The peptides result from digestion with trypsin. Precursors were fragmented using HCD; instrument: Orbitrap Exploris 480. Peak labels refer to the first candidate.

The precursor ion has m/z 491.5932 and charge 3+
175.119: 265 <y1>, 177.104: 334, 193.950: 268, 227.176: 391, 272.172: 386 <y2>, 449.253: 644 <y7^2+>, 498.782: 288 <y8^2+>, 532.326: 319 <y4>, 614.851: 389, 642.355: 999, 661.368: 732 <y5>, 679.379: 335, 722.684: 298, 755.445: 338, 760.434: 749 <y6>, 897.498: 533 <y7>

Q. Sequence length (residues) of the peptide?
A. 13 residues in total.

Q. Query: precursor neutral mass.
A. Computed: 1471.758 Da. Method: (m/z − 1.00728) × 3.

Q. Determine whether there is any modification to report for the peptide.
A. No reportable modification.

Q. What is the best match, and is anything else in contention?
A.
* GTNGFVHVEFIPR (0.99)